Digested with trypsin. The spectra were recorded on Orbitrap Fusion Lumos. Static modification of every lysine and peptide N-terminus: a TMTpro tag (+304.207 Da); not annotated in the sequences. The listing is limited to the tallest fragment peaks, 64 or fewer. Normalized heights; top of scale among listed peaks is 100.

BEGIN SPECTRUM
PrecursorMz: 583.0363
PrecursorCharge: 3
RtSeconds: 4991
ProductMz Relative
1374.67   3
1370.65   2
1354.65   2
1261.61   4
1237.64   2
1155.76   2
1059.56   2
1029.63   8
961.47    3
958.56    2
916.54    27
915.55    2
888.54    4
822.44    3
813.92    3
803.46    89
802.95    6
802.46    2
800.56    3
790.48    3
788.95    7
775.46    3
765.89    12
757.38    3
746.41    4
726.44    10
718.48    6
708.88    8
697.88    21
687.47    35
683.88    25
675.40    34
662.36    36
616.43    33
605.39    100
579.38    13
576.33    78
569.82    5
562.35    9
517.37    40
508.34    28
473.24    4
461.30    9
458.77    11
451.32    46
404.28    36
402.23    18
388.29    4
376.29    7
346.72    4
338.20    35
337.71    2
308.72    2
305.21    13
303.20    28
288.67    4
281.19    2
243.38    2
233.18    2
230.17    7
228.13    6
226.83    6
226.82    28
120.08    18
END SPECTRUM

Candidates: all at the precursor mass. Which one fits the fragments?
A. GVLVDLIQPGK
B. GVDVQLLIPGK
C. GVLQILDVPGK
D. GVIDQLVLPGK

Selected: B, GVDVQLLIPGK.

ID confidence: high, 90%
Close rivals: GVDVQILIPGK, very low, 5%
Assignments (first sequence): 228.13 -> VQ internal, 303.20 -> y3++, 305.21 -> cleaved tag, 451.32 -> y1, 461.30 -> b2, 508.34 -> y2, 576.33 -> b3, 605.39 -> y3, 675.40 -> b4, 718.48 -> y4, 775.46 -> a5, 803.46 -> b5, 888.54 -> a6, 916.54 -> b6, 1029.63 -> b7